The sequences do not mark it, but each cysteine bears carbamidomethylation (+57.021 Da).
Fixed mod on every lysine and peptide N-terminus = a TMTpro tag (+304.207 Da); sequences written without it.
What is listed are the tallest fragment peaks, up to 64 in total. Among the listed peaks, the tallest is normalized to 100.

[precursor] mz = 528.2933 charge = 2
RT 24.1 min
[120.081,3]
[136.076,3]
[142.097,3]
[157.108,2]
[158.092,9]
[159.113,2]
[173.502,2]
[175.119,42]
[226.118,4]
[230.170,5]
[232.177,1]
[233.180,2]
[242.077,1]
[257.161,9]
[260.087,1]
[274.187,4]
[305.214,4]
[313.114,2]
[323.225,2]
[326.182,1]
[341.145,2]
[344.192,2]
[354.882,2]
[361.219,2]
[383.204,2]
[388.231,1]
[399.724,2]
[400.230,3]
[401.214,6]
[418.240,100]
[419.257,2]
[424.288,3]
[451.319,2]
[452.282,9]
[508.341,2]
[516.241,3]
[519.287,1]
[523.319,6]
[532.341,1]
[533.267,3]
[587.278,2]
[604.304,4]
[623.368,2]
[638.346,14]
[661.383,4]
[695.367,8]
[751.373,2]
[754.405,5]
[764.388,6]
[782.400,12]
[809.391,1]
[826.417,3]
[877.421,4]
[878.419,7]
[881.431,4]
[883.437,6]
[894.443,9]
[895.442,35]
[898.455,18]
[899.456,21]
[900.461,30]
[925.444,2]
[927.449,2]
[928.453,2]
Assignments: 175.119 = y1; 274.187 = y2; 361.219 = y3; 418.240 = y4; 533.267 = y5; 604.304 = y6; 452.282 = b1; 523.319 = b2; 638.346 = b3; 695.367 = b4; 782.400 = b5; 157.108 = y1-H2O; 158.092 = y1-NH3; 257.161 = y2-NH3; 344.192 = y3-NH3; 400.230 = y4-H2O; 401.214 = y4-NH3; 516.241 = y5-NH3; 587.278 = y6-NH3; 764.388 = b5-H2O; 424.288 = a1; 754.405 = a5; 519.287 = p-H2O++; 242.077 = int. DGS-H2O; 260.087 = int. DGS; 120.081 = immonium F; 305.214 = tag ion
Proposed peptide: FADGSVR
Est. probability: 99%
Chemical formula: C40[13C]7H75N11[15N]2O14
Precursor error: -1.1 ppm
Intensity explained: 57%
Cleavages seen: 6 of 6
Source protein: Succinate dehydrogenase [ubiquinone] flavoprotein subunit, mitochondrial (Sdha, Q920L2)
Residues: 493-499
Protein's organism: Rattus norvegicus
Residues whose order the peaks leave open: none

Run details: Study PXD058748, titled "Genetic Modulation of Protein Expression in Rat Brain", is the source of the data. Taxonomy: Rattus norvegicus. The sample: material: whole brain. For digestion, trypsin was used. Instrument used: Orbitrap Fusion. Fragmentation used: HCD.